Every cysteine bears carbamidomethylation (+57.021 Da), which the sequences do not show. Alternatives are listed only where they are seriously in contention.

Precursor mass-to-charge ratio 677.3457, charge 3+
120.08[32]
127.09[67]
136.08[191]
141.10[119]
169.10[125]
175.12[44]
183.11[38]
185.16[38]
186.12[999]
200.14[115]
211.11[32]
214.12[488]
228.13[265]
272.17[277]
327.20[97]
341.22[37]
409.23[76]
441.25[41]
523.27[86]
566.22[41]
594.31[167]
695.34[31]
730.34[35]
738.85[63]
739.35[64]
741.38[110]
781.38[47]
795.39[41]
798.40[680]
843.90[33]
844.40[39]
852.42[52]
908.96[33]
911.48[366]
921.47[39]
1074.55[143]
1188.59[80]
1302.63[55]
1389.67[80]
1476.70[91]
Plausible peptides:
1) NVINLSSNNYLGFANHPR | 99%
Modifications: none
Elemental formula: C89H136N28O27
Calculated mass: 2029.0130 Da
Explained intensity: 91%
Cleavages seen: 16 of 17
Observed mass: 2029.015 Da
Order not fixed by the main ion series: N1-V2
Peak identities: 175.12 -> y1+; 272.17 -> y2+; 409.23 -> y3+; 523.27 -> y4+; 594.31 -> y5+; 741.38 -> y6+; 798.40 -> y7+; 911.48 -> y8+; 1074.55 -> y9+; 1188.59 -> y10+; 1302.63 -> y11+; 1389.67 -> y12+; 695.34 -> y12++; 1476.70 -> y13+; 738.85 -> y13++; 795.39 -> y14++; 852.42 -> y15++; 908.96 -> y16++; 214.12 -> b2+; 327.20 -> b3+; 441.25 -> b4+; 781.38 -> y7-NH3+; 730.34 -> y13-NH3++; 843.90 -> y15-NH3++; 186.12 -> a2+; 200.14 -> int IN-CO; 228.13 -> int IN; 341.22 -> int INL; 120.08 -> immonium F; 136.08 -> immonium Y; 739.35 -> y13++ M+1; 844.40 -> y15-NH3++ M+1

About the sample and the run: The sample was digested using trypsin. MS2 spectra: HCD, acquired on Orbitrap Exploris 480.